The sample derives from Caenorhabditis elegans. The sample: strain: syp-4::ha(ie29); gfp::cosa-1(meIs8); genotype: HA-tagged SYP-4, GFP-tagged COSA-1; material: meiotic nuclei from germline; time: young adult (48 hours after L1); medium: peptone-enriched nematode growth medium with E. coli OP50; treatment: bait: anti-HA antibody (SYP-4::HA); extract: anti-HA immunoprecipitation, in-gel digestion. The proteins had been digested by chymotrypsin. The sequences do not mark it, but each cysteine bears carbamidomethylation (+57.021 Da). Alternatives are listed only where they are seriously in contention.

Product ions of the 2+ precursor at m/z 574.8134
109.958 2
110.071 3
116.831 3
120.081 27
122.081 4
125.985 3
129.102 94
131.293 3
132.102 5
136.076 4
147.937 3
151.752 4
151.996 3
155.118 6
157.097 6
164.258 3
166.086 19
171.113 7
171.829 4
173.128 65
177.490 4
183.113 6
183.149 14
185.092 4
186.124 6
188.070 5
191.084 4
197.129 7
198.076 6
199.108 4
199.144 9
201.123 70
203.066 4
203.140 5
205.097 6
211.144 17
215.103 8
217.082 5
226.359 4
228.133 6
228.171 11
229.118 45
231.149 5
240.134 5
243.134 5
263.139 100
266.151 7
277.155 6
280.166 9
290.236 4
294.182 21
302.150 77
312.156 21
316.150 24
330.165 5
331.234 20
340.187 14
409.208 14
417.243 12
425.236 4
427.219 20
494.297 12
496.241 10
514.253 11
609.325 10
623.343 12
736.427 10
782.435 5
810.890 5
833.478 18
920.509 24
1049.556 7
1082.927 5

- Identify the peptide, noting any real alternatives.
  #1 VESPLESIKF, probability 99%

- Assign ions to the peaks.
  120.081 Imm-F, 166.086 y_1, 201.123 a_2, 229.118 b_2, 277.155 y_2-NH3, 294.182 y_2, 312.156 int. LES-H2O, 316.150 b_3, 330.165 int. LES, 340.187 int. PLE, 417.243 y_7 2+, 427.219 int. ESPL, 494.297 y_4, 623.343 y_5, 736.427 y_6, 833.478 y_7, 920.509 y_8, 1049.556 y_9

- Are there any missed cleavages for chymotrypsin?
  1 in total, after L5.

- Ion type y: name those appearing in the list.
  y1, y2, y4, y5, y6, y7, y8 and y9.

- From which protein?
  Reticulon-like protein (ret-1, G5EDI2), residues 3215 to 3224.